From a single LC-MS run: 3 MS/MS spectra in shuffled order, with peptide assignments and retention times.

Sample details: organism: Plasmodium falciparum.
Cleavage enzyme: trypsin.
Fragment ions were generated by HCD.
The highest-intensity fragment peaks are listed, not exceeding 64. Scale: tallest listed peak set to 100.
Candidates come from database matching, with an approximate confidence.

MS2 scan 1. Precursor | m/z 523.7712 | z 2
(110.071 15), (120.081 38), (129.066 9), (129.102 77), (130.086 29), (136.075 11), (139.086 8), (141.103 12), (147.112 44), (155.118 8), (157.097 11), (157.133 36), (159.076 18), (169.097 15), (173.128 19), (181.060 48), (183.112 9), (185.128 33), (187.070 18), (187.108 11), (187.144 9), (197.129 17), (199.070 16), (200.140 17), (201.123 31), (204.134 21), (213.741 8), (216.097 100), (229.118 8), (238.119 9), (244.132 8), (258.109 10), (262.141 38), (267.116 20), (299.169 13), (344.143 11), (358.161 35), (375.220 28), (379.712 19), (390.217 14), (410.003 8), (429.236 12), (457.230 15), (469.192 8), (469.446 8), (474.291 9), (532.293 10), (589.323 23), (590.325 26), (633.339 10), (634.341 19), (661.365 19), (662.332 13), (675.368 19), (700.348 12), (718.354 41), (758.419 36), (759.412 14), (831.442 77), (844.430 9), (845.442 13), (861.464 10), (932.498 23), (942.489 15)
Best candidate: SQIEDVLDK, probability 99%
Assigned peaks:
m/z 129.10: y1-H2O+
m/z 130.09: y1-NH3+
m/z 147.11: y1+
m/z 199.07: b2-NH3+
m/z 216.10: b2+
m/z 244.13: y2-H2O+
m/z 262.14: y2+
m/z 344.14: internal-EDV
m/z 358.16: internal-IED
m/z 375.22: y3+
m/z 457.23: internal-IEDV
m/z 474.29: y4+
m/z 589.32: y5+
m/z 700.35: y6-H2O+
m/z 718.35: y6+
m/z 831.44: y7+
m/z 942.49: y8-NH3+
tR = 26.7 min

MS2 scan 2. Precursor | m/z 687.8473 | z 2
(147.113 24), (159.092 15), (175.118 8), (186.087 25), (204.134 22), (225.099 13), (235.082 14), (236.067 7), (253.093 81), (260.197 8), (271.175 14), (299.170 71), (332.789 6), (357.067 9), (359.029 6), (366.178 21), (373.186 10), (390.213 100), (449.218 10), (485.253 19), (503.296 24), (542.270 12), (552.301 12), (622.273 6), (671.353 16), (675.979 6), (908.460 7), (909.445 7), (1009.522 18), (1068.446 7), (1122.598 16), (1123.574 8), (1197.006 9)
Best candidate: DHITLQDYEIK, probability 99%
Assigned peaks:
m/z 147.11: y1+
m/z 225.10: a2+
m/z 235.08: b2-H2O+
m/z 253.09: b2+
m/z 260.20: y2+
m/z 366.18: b3+
m/z 449.22: b4-H2O+
m/z 552.30: y4+
m/z 908.46: y7+
m/z 1009.52: y8+
m/z 1122.60: y9+
tR = 28.4 min

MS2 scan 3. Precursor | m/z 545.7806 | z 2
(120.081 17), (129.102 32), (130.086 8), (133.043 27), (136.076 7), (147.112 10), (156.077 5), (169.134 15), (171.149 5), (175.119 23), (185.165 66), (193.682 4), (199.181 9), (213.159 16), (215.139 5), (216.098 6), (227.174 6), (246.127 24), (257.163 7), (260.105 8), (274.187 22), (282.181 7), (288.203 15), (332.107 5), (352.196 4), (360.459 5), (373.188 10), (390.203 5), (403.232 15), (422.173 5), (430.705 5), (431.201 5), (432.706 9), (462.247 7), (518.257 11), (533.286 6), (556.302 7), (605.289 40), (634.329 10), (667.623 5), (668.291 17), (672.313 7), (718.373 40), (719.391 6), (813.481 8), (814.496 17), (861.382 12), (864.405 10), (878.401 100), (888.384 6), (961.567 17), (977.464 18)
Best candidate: IVC(cam)LSDEVR, probability 99%
Assigned peaks:
m/z 133.04: immonium C(cam)
m/z 175.12: y1+
m/z 185.17: a2+
m/z 213.16: b2+
m/z 257.16: y2-NH3+
m/z 260.11: internal-VC(cam)
m/z 274.19: y2+
m/z 332.11: internal-SDE
m/z 373.19: b3+
m/z 403.23: y3+
m/z 518.26: y4+
m/z 605.29: y5+
m/z 718.37: y6+
m/z 861.38: y7-NH3+
m/z 878.40: y7+
m/z 977.46: y8+
tR = 25.9 min